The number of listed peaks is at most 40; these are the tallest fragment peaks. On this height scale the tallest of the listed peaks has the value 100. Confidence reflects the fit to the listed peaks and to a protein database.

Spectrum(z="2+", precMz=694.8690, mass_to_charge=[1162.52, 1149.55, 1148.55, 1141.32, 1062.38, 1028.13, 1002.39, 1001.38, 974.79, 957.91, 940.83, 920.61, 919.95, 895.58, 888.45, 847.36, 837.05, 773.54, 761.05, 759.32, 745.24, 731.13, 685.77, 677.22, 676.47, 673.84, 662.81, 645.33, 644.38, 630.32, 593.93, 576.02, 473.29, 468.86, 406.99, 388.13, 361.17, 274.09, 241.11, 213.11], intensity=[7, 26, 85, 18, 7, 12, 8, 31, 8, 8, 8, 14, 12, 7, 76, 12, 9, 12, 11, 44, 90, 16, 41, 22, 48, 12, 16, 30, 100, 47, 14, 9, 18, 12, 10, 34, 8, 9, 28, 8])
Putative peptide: PE[Methyl]FLEDPSVLTK (high, 90%)
Modifications: methylation on E2
Formula: C64H101N13O21
Precursor error: -0.0 ppm
Share of listed intensity explained: 68%
Organism: Homo sapiens
Measured neutral mass: 1387.723 Da
Peak identities: y6 644.38; b6 745.24; y10 1148.55; y8 888.45; b5 630.32; y7 759.32; prec-18^2 685.77; b3 388.13; y9 1001.38; y6 isotope 645.33; b2 241.11; y10 isotope 1149.55; a4 473.29; y3 361.17; a2 213.11; y9 isotope 1002.39

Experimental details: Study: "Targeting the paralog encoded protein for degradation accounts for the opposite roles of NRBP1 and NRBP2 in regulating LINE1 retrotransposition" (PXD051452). The material is from Homo sapiens. Recorded for this sample: strain: MCF-7; material: cells; extract: immunoprecipitate, in-gel trypsin digest. Digest: trypsin. Fragments were measured at unit resolution, so match them within 0.5 m/z.